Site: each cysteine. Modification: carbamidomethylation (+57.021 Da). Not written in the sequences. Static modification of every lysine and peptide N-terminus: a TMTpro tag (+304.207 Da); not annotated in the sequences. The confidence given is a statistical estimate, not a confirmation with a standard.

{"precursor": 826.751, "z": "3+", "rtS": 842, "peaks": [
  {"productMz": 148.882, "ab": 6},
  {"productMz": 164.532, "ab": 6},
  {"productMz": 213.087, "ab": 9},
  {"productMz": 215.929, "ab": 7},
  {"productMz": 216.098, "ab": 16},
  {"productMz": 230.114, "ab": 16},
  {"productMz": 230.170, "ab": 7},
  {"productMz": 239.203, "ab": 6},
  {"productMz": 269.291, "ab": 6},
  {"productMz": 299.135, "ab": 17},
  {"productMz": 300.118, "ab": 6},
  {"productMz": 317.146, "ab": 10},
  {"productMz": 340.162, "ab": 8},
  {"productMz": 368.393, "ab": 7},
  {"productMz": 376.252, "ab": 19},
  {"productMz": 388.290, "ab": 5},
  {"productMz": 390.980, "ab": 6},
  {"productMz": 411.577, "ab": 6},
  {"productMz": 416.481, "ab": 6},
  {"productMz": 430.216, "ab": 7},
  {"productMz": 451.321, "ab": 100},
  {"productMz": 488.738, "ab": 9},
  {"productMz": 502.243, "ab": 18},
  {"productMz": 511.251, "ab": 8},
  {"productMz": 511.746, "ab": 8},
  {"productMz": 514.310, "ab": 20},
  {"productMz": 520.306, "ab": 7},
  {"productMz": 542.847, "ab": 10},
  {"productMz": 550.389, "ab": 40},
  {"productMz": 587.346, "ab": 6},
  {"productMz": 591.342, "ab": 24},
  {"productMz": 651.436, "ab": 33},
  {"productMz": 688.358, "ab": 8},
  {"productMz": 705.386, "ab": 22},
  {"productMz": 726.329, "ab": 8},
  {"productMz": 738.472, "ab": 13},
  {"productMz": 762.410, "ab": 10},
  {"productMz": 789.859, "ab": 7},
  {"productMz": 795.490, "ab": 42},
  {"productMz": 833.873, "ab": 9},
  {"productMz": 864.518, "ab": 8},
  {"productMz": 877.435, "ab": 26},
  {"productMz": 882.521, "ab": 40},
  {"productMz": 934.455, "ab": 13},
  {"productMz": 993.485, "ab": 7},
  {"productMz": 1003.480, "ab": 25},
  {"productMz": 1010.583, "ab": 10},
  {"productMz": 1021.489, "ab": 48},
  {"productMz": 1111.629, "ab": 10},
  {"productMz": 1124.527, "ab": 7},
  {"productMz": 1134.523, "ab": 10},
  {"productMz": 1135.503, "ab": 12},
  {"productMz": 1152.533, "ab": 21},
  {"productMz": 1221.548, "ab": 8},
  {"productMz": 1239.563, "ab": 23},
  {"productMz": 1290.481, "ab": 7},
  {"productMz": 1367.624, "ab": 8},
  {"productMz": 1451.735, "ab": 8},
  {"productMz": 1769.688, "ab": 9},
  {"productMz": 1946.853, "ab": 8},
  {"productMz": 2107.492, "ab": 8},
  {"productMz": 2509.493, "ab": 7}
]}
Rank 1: ASGANGDGSMSQTQSGSTVK, probability 99%
Molecular formula: C87[13C]14H170N26[15N]4O39S
Theoretical neutral mass: 2477.2313 Da
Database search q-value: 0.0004
Protein: Protease 1 (P15636)
Position in protein: 292-311
Ion assignments: int. SQ = 216.098 | int. QT = 230.114 | int. SQT-18 = 299.135 | int. SQT = 317.146 | b1 = 376.252 | y1 = 451.321 | b3 = 520.306 | y2 = 550.389 | b4 = 591.342 | y3 = 651.436 | b5-17 = 688.358 | b5 = 705.386 | y4 = 738.472 | b6 = 762.410 | y5 = 795.490 | y6-18 = 864.518 | b7 = 877.435 | y6 = 882.521 | b8 = 934.455 | b9-18 = 1003.480 | y7 = 1010.583 | b9 = 1021.489 | y8 = 1111.629 | a10 = 1124.527 | b10-18 = 1134.523 | b10-17 = 1135.503 | b10 = 1152.533 | b11-18 = 1221.548 | b11 = 1239.563 | b12 = 1367.624

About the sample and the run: Organism(s): Mus musculus. The sample: extract: streptavidin-enriched biotinylated proteins; fraction: fraction 5. Protein cleavage by trypsin. Fragmentation mode: HCD.